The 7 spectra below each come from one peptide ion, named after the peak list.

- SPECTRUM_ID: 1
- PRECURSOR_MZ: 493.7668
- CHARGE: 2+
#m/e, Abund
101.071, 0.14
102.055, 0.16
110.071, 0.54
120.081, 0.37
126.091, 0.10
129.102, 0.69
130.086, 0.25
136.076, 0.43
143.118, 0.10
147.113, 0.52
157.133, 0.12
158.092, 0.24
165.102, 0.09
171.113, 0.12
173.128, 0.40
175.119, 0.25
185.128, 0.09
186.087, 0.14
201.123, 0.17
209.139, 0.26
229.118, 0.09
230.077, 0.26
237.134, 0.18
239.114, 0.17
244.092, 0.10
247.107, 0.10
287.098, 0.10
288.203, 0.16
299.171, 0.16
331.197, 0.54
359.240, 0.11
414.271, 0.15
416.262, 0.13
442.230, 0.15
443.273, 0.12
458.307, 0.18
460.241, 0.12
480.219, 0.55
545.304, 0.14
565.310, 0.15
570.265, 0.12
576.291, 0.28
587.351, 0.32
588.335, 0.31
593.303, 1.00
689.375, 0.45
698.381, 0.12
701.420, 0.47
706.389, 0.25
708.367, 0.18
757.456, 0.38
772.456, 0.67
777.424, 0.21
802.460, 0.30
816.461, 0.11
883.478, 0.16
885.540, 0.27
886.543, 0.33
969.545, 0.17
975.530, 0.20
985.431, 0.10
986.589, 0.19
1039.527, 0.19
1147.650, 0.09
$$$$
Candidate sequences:
1. NDGLEVLAR (90%)
Chemical formula: C41H71N13O15
Precursor mass error: -0.2 ppm
Backbone bonds with an ion: 6 of 8
Annotation: y1 (175.119) | y3 (359.240) | y4 (458.307) | y5 (587.351) | y7 (757.456) | b2 (230.077) | b3 (287.098) | y1-NH3 (158.092) | E immonium (102.055)

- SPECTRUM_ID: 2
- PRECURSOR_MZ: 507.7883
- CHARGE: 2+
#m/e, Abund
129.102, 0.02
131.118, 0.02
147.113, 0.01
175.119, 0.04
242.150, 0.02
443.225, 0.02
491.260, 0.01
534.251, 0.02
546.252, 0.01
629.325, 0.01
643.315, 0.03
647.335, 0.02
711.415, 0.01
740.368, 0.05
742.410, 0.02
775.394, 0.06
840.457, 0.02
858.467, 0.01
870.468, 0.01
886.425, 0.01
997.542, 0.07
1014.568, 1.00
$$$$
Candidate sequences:
1. RVNELVER (90%)
Chemical formula: C42H75N15O14
Precursor mass error: +0.3 ppm
Backbone bonds with an ion: 3 of 7
Annotation: y1 (175.119) | y7 (858.467) | b6 (711.415) | b7 (840.457) | prec (1014.568)

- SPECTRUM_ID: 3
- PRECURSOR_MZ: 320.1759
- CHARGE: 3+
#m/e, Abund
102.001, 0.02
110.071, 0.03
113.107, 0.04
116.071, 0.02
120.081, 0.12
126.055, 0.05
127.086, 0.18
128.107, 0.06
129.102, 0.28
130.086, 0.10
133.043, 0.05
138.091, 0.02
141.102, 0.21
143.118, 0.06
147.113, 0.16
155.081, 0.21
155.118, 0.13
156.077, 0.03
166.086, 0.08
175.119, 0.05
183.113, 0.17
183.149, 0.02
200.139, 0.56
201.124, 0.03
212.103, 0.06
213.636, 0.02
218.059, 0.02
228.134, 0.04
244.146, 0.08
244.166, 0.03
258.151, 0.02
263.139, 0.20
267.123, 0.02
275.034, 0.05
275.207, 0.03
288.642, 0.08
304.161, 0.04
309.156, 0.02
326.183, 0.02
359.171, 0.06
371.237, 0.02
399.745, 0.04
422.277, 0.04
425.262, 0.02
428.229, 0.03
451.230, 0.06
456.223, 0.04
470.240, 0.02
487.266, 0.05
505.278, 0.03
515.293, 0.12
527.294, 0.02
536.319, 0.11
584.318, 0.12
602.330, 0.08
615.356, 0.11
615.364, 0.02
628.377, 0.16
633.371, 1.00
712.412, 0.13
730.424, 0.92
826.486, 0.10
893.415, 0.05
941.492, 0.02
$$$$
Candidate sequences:
1. C(+57.02)GLIDRPK (90%)
Chemical formula: C40H71N13O12S
Precursor mass error: -0.7 ppm
Backbone bonds with an ion: 6 of 7
Annotation: y1 (147.113) | y2 (244.166) | y4 (515.293) | y4++ (258.151) | y5 (628.377) | y6++ (371.237) | y7++ (399.745) | b2 (218.059) | y1-H2O (129.102) | y1-NH3 (130.086) | a1 (133.043)

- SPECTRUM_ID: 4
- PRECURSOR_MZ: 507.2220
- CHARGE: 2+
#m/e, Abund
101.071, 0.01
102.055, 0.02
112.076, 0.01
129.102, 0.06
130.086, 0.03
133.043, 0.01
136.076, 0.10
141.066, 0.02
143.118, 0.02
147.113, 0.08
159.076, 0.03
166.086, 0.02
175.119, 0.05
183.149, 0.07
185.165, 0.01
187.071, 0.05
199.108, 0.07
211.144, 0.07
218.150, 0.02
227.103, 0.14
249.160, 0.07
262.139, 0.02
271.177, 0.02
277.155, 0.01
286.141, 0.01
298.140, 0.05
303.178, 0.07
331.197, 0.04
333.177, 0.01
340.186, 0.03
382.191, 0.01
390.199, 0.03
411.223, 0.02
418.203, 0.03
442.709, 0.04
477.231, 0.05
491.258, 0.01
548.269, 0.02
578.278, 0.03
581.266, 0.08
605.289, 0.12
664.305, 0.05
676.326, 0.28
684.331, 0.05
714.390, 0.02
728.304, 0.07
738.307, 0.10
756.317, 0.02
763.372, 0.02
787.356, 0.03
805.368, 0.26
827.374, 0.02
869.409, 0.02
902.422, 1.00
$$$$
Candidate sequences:
1. GEVM(+15.99)YDQR (90%)
Chemical formula: C41H64N12O16S
Precursor mass error: +1.0 ppm
Backbone bonds with an ion: 6 of 7
Annotation: y1 (175.119) | y2 (303.178) | y3 (418.203) | y4 (581.266) | y5 (728.304) | y6 (827.374) | b2 (187.071) | b3 (286.141) | y5-CH4SO (664.305) | y6-CH4SO (763.372) | a2 (159.076) | Q immonium (101.071) | E immonium (102.055) | Y immonium (136.076)

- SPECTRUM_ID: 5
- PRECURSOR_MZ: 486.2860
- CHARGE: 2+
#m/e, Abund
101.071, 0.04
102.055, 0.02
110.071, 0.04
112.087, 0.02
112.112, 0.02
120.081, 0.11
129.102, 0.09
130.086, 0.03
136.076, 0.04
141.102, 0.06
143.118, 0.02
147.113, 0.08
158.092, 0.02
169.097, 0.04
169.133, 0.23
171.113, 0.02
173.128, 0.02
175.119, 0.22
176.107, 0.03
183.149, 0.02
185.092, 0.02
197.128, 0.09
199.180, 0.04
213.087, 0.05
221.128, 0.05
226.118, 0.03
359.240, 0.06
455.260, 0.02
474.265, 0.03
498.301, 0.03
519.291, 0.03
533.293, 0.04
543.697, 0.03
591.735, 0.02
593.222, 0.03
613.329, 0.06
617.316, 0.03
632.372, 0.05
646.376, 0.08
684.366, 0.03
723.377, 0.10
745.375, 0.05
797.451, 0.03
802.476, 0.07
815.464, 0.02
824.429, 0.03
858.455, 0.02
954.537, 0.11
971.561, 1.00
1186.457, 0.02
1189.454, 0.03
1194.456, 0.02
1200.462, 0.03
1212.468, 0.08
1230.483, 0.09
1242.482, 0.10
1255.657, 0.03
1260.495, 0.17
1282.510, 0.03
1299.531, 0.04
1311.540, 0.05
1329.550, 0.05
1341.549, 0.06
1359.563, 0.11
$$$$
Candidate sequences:
1. RLLDDALR (90%)
Chemical formula: C41H74N14O13
Precursor mass error: +1.5 ppm
Backbone bonds with an ion: 5 of 7
Annotation: y1 (175.119) | y3 (359.240) | y4 (474.265) | y7 (815.464) | b4 (498.301) | b5 (613.329) | b6 (684.366) | b7 (797.451) | y1-NH3 (158.092) | prec (971.561) | R-NH3 immonium (112.087)

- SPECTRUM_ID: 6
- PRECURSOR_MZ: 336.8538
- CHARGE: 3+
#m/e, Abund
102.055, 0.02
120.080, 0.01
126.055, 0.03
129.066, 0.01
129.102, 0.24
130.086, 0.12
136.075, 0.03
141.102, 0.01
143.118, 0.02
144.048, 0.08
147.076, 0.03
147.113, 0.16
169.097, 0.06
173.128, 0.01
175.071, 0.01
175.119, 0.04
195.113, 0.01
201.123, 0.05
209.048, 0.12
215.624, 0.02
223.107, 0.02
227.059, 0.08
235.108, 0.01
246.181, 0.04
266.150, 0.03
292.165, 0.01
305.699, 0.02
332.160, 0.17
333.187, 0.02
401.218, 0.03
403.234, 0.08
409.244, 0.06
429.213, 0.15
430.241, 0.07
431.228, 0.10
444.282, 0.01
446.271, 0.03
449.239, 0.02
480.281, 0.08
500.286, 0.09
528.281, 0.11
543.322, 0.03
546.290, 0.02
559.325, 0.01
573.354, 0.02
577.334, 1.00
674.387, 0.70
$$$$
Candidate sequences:
1. SSYKLPSAR (90%)
Chemical formula: C44H73N13O14
Precursor mass error: -0.4 ppm
Backbone bonds with an ion: 5 of 8
From protein: Histone H1 (LOC107784565, A0A1S3Z9Z2)
Annotation: y1 (175.119) | y3 (333.187) | y4 (430.241) | y4++ (215.624) | y5 (543.322) | b2 (175.071) | a2 (147.076) | Y immonium (136.075)

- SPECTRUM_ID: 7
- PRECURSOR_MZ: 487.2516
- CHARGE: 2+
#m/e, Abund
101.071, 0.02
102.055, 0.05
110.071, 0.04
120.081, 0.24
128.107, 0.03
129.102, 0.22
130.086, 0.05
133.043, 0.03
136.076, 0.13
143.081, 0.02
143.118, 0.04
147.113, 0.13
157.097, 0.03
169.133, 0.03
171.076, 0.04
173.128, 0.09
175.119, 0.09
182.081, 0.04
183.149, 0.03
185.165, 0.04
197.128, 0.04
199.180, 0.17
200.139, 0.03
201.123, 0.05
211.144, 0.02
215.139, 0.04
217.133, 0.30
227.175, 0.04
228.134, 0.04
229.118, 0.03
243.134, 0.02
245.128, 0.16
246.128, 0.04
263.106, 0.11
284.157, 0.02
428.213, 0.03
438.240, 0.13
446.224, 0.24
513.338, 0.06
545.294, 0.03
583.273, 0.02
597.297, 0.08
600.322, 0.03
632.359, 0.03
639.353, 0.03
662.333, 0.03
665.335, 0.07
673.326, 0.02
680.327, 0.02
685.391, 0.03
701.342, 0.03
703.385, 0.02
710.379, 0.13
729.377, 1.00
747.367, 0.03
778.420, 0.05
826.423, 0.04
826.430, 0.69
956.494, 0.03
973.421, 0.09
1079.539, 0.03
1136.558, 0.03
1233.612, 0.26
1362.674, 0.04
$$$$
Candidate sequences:
1. FPPSVPSDK (95%)
Chemical formula: C45H68N10O14
Precursor mass error: -3.1 ppm
Backbone bonds with an ion: 5 of 8
Annotation: y1 (147.113) | y4 (446.224) | y5 (545.294) | y7 (729.377) | y8 (826.430) | b2 (245.128) | y1-H2O (129.102) | y1-NH3 (130.086) | y4-H2O (428.213) | a2 (217.133) | int. VP-CO (169.133) | int. VP (197.128) | int. PSVPSD (583.273) | F immonium (120.081)

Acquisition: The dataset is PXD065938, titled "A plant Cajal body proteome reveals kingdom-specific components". Biological source: Nicotiana benthamiana. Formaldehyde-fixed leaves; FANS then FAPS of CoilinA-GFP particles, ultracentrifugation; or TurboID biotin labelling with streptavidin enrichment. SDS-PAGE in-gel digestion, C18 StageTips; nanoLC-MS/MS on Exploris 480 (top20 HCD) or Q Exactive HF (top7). Proteins were digested with trypsin. These are deconvoluted peaks, so an ion of higher charge, the precursor included, can appear at its 1+ m/z.